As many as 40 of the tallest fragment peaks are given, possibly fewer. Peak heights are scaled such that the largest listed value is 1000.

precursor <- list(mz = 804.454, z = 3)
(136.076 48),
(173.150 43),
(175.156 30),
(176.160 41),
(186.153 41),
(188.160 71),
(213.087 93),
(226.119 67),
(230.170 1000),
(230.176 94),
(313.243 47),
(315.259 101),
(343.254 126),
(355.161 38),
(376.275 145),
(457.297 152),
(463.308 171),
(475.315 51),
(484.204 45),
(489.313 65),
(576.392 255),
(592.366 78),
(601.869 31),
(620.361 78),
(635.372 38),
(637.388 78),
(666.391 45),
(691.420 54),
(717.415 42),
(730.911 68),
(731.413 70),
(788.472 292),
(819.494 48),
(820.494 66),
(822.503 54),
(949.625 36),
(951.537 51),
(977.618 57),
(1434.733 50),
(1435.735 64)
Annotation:
y1 +K[+229.1629]: 376.275
y2 +S: 463.308
y3 +L: 576.392
y4 +D: 691.420
y5 +P: 788.472
y6 +Y: 951.537
y10: 1434.733
b1 +[+229.1629]-L: 343.254
b2 +N: 457.297
b3 +Y: 620.361
b4 +K[+229.1629]: 977.618
b4^2: 489.313
b6^2 +PQ: 601.869
b7^2 +E: 666.391
b8^2 +E: 730.911
a1: 315.259
a3: 592.366
a4: 949.625
int. PD: 213.087
int. PQ: 226.119
int. PQE: 355.161
int. PQEE: 484.204
int. NYK[+229.1629]: 635.372
imm. Y: 136.076
whole tag: 230.170
b8^2 M+1: 731.413
y10 M+1: 1435.735
Shortlist:
1) [+229.1629]-LNYK[+229.1629]PQEEYPDLSK[+229.1629] (prob. 0.99)
Modified residues: a TMT 6/10/11-plex tag on the N-terminus, a TMT 6/10/11-plex tag on K4 and a TMT 6/10/11-plex tag on K14; Elemental formula: C102[13C]12H178N21[15N]3O32; Theoretical neutral mass: 2410.3353 Da; Matched intensity: 82%; Backbone bonds with an ion: 12 of 13; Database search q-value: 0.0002; Protein match: Creatine kinase M-type (Ckm, P07310); Position in protein: 12-25; Protein's organism: Mus musculus; Observed mass: 2410.340 Da; Order not fixed by the main ion series: P5-Q6

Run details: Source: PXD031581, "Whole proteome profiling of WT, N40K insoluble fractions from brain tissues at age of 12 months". Sample species: Mus musculus. Recorded for this sample: run type: fraction series; material: hippocampus; time: 12 months of age; extract: RIPA-insoluble fraction (8 M urea, 2% SDS); tmt mix: wild type and N40K transgenic; fraction: 33. Protein digestion was performed with trypsin. Acquired on Q Exactive HF with HCD.